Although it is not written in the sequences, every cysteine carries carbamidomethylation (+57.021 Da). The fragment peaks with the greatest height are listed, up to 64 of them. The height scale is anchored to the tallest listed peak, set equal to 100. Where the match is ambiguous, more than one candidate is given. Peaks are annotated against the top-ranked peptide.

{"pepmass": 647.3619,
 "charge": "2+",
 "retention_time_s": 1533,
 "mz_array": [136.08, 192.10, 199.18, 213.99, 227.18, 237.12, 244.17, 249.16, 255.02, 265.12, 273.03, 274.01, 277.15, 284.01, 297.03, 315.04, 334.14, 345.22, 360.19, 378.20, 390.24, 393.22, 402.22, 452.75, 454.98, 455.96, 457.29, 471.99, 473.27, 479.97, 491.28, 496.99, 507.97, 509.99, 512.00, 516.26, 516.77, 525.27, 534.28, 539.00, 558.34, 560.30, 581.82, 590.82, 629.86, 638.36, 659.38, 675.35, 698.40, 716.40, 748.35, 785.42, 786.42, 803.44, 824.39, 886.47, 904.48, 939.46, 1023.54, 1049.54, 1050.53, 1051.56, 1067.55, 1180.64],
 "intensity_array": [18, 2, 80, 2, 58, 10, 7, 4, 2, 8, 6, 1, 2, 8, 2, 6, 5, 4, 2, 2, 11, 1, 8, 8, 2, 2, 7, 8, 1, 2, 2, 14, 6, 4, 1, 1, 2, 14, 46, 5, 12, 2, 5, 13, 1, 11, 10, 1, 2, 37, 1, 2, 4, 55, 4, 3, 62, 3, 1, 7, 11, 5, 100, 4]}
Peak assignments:
  136.08 Y immonium
  199.18 a(2)
  227.18 b(2)
  237.12 internal YT-CO
  244.17 y(2)
  249.16 internal IY-CO
  265.12 internal YT
  277.15 internal IY
  360.19 internal IYT-H2O
  378.20 internal IYT
  390.24 b(3)
  393.22 y(8)-H2O^2
  402.22 y(8)^2
  452.75 y(9)^2
  457.29 y(4)
  473.27 b(4)-H2O
  491.28 b(4)
  525.27 y(10)-H2O^2
  534.28 y(10)^2
  558.34 y(5)
  560.30 b(5)-H2O
  581.82 y(11)-H2O^2
  590.82 y(11)^2
  638.36 parent-H2O^2
  659.38 y(6)
  698.40 y(7)-H2O
  716.40 y(7)
  785.42 y(8)-H2O
  786.42 y(8)-NH3
  803.44 y(8)
  886.47 y(9)-H2O
  904.48 y(9)
  1049.54 y(10)-H2O
  1050.53 y(10)-NH3
  1067.55 y(10)
  1180.64 y(11)
Possible identities:
1. IIYTSGTTGRPK	99%
PTMs: none
Elemental formula: C57H96N16O18
Monoisotopic mass: 1292.7089 Da
Error: +0.3 ppm
Source protein: Malonate--CoA ligase ACSF3, mitochondrial (ACSF3, Q4G176)
Precursor neutral mass: 1292.709 Da
Order taken from the database: G9-R10, P11-K12

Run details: Organism of origin: Homo sapiens. For these spectra the fragmentation method was HCD.